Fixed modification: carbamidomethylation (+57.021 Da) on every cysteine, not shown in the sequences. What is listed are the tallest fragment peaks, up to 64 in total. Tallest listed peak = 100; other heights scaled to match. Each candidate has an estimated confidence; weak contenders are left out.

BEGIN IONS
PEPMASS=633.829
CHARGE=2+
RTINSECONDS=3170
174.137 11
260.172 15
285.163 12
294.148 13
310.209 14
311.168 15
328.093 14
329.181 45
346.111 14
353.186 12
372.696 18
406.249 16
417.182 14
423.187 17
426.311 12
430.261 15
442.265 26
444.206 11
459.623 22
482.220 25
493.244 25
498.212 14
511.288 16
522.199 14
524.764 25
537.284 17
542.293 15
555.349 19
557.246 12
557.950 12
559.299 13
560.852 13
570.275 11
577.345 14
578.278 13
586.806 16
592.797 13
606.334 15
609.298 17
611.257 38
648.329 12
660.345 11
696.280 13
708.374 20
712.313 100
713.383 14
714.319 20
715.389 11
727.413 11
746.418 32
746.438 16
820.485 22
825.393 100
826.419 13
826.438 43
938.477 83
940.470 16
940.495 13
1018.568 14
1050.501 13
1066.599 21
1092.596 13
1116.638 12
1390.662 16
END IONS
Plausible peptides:
* SLQLITECFR (0.99)
PTMs: only the fixed ones | Molecular formula: C55H91N15O17S | Calculated mass: 1265.6438 Da | Explained intensity: 36% | Cleavages seen: 5 of 9 | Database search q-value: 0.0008 | Protein match: Ataxin-10 (ATXN10, Q9UBB4) | Protein positions: 77-86 | Protein's organism: Homo sapiens
Annotation: 712.313: y5; 825.393: y6; 938.477: y7; 329.181: b3; 611.257: y4; 442.265: b4; 524.764: y8-H2O^2; 482.220: y3; 555.349: b5; 311.168: b3-H2O

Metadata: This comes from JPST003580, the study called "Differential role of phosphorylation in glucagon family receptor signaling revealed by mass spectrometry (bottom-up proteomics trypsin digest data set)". Sampled organism(s): Homo sapiens. Recorded for this sample: strain: FreeStyle 293-F; material: cells; treatment: vehicle (DMSO); time: 10 min. Proteins were subjected to digestion with trypsin.